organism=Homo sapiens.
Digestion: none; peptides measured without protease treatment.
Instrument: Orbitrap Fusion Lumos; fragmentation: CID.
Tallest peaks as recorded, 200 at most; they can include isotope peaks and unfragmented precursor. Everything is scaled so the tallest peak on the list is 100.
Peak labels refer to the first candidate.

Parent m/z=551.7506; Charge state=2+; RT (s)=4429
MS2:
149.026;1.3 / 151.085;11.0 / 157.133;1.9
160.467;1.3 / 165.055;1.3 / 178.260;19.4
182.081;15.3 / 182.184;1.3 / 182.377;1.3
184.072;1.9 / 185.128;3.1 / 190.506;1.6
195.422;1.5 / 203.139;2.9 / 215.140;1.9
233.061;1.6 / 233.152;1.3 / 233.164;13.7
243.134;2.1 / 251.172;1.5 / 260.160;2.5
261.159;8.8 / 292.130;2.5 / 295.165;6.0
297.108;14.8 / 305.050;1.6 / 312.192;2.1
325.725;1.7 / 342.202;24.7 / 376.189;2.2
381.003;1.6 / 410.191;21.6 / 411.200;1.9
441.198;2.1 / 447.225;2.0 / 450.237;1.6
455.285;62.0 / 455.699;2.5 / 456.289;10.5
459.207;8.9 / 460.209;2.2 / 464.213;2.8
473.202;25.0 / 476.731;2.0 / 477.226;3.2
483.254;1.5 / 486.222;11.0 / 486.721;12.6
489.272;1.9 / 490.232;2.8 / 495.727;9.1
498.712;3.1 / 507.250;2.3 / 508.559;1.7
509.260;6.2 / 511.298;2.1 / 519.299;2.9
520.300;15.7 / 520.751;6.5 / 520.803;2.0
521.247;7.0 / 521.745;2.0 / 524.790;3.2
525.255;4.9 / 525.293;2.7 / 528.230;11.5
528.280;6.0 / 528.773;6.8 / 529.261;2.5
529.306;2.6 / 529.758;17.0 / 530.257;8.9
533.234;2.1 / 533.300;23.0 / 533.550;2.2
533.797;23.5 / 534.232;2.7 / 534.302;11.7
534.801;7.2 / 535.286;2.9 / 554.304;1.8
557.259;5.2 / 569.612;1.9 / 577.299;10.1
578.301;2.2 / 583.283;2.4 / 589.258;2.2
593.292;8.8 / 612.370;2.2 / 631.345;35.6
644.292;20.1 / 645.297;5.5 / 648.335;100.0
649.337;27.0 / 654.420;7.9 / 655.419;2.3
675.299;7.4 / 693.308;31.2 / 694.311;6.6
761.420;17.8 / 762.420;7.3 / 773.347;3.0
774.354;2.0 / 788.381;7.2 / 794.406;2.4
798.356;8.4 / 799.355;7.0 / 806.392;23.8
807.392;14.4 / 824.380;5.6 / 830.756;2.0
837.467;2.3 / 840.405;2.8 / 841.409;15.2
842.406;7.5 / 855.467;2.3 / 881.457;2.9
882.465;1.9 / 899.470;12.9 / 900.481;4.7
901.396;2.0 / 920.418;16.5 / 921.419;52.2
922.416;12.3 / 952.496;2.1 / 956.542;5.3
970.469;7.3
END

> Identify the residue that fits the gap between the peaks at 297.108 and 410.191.
The match is leucine or isoleucine (L/I): gap 113.083, residue mass 113.084.

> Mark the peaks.
y_1 (182.081) | y_2 (297.108) | int. FLD (376.189) | y_3 (410.191) | b_4-18 (441.198) | b_4 (459.207) | b_4+i (460.209) | b_5-18 (528.230) | y_4 (557.259) | y_5 (644.292) | y_5+i (645.297) | b_6-18 (675.299) | b_6 (693.308) | b_6+i (694.311) | b_7-18 (788.381) | b_7 (806.392) | b_7+i (807.392) | b_8 (921.419) | b_8+i (922.416)

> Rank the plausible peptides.
ETEVSFLDY (high)

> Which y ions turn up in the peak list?
y1, y2, y3, y4 and y5.

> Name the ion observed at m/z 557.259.
The m/z 557.259 peak is y_4, meaning the last 4 residues (FLDY), charge 1+.

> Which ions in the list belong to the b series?
b4, b6, b7 and b8.

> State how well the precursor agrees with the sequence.
The error is 0.0 ppm, given a calculated m/z of 551.7506.